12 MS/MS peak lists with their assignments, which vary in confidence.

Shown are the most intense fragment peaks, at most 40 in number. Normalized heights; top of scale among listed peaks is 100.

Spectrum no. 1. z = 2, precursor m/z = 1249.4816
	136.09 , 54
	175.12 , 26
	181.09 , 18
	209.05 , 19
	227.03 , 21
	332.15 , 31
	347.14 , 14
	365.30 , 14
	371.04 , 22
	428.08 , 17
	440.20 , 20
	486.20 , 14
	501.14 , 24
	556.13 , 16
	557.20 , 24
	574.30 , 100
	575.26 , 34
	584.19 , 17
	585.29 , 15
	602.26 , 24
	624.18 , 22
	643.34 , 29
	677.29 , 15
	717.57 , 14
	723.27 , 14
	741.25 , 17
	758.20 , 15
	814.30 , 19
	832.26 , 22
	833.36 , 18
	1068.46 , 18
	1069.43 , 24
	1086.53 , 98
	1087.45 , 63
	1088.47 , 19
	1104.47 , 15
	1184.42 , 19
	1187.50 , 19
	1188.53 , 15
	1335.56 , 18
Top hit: unassigned

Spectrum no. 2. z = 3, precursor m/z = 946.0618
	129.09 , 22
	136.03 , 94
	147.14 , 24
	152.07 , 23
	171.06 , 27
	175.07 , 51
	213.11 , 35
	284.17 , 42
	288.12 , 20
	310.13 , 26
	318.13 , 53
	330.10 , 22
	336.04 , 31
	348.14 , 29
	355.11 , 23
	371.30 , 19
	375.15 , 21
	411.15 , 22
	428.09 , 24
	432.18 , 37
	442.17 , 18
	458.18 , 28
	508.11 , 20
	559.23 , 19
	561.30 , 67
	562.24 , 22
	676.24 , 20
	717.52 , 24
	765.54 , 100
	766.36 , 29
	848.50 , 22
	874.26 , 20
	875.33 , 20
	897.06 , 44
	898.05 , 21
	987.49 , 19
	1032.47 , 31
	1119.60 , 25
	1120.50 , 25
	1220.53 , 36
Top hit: no peptide assigned

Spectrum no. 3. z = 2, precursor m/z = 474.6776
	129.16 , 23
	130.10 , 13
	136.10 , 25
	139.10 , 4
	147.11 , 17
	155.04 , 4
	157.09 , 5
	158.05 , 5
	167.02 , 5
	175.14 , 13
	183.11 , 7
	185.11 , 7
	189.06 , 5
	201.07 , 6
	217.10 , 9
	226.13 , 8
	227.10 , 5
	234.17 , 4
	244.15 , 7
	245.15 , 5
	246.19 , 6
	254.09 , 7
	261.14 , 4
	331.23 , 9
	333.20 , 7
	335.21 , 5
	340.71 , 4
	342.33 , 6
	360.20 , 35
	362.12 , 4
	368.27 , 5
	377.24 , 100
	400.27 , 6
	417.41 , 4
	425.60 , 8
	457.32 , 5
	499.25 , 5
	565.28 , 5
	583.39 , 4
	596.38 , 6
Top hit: S(ph)PSVS(ph)PSK
Posterior probability: 80%
Alternative assignments: SPS(ph)VS(ph)PSK - 15%
The doubt is over which residue is modified.
Species: Mus musculus
Identified fragments (best match): 129.16 y1-18; 147.11 y1; 331.23 y3; 217.10 y2-17; 425.60 precursor-98^2+; 254.09 b3-98; 400.27 y4-98; 499.25 y5-98; 167.02 b2-98; 234.17 y2

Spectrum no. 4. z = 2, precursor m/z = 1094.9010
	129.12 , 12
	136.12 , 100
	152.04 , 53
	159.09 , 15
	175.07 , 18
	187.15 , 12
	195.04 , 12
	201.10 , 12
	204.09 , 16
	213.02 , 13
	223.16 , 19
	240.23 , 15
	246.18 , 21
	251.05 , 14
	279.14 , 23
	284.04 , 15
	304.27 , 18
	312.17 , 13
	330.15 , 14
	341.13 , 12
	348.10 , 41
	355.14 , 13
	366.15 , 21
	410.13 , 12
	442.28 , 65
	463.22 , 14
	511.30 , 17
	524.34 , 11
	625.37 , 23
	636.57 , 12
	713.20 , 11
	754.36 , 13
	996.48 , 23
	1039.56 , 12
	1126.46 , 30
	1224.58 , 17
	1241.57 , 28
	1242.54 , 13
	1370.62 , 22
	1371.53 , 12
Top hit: unknown

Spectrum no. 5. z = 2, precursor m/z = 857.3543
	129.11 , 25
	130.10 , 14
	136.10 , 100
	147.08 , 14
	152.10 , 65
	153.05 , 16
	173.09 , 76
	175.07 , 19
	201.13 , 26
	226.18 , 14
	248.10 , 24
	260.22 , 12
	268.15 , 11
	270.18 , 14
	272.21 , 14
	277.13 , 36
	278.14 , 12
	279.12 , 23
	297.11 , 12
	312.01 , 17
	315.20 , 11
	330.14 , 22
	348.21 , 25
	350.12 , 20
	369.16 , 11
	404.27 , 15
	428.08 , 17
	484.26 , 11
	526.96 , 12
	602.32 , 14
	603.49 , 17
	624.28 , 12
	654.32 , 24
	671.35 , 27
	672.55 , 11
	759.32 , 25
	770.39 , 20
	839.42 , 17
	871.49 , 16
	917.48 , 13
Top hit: unknown

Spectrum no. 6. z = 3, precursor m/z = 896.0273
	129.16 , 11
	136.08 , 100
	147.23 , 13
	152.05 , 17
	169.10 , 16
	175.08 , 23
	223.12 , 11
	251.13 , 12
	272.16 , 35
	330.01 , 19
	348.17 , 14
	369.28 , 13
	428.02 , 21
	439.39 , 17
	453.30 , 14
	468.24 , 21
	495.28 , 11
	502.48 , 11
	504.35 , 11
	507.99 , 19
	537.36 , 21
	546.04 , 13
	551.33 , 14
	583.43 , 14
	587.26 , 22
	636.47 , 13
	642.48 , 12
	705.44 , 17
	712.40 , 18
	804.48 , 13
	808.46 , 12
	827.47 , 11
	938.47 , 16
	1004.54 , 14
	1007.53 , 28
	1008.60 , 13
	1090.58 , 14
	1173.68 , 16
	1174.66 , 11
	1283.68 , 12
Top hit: no reliable match

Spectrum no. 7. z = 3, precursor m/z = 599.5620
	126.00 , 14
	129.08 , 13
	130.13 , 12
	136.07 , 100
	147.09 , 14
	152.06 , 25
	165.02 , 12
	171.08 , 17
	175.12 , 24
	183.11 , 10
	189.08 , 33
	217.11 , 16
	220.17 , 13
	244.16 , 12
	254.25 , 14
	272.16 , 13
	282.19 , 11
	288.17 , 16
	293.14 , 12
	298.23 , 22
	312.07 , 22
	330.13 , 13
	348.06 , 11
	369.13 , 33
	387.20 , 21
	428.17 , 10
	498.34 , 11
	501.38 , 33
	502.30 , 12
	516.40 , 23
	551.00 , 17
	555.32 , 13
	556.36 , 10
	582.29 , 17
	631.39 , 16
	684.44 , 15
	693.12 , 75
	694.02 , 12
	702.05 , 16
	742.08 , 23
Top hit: SES(ph)ARGS(ph)DSEDEVLR
Posterior probability: 40%
Alternative assignments: SES(ph)ARGSDS(ph)EDEVLR - 25%; SESARGS(ph)DS(ph)EDEVLR - 25%
The doubt is over which residue is modified.
Species: Mus musculus
Identified fragments (best match): 189.08 a2; 369.13 b7-98^2+; 175.12 y1; 516.40 y4 or y9-98^2+; 387.20 y3; 288.17 y2; 631.39 y5; 217.11 b2; 498.34 y4-18

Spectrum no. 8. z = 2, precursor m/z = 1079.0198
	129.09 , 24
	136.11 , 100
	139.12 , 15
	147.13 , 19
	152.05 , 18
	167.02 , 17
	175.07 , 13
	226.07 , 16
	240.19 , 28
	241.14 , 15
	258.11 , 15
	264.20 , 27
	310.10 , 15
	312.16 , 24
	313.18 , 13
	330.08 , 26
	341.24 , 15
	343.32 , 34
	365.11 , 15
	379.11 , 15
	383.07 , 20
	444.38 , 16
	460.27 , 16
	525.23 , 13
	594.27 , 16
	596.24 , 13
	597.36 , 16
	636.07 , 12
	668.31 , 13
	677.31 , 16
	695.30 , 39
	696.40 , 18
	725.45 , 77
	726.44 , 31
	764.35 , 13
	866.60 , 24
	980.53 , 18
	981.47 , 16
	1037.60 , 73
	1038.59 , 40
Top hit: no reliable match

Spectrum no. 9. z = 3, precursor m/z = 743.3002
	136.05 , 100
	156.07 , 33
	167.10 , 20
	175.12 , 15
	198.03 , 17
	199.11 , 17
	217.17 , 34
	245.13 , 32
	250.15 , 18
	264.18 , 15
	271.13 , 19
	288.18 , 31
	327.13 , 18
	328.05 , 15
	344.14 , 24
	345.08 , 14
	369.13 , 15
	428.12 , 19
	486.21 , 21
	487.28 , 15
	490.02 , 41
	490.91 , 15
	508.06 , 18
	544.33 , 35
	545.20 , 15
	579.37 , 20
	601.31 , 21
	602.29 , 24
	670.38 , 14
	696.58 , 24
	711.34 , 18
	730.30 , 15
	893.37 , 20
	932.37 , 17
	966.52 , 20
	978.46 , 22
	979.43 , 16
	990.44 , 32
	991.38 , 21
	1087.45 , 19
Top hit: no reliable match

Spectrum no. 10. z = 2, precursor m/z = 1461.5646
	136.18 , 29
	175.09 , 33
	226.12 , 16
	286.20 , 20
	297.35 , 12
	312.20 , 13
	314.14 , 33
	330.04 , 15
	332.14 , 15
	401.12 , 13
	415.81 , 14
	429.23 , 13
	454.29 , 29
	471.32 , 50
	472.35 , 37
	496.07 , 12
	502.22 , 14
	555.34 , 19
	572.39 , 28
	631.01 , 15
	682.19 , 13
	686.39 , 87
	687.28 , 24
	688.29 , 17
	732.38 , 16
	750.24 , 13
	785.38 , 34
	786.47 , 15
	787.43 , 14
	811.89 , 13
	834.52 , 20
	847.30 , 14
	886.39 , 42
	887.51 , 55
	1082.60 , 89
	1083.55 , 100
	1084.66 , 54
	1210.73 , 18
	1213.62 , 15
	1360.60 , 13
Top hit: unassigned

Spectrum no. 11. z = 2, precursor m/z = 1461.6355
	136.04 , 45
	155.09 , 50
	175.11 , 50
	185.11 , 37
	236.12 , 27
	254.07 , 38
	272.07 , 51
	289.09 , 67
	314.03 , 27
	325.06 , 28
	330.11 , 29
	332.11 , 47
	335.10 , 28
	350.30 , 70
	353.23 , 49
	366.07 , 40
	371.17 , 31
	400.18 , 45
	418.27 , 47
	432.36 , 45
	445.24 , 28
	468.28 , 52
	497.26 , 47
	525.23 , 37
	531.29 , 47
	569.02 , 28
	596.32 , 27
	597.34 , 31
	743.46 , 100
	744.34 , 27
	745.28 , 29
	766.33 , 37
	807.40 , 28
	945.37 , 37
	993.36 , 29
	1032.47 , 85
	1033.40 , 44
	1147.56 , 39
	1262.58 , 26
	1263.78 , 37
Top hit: no confident match

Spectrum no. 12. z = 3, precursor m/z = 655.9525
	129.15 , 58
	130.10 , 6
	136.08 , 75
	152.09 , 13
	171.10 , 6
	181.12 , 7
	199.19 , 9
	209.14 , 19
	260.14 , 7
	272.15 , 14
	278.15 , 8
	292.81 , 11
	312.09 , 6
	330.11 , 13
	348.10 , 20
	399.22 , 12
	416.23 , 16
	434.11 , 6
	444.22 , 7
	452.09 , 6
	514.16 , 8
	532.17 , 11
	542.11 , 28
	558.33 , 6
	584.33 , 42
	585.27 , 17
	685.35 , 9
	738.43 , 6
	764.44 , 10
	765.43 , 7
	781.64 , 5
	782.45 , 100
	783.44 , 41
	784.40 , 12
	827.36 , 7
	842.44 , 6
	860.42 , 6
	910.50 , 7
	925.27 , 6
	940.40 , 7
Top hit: unidentified

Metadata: In terms of species, the sample is from Mus musculus. The peptides were measured on Orbitrap Fusion Lumos. Expect fragment mass errors of up to 0.5 m/z.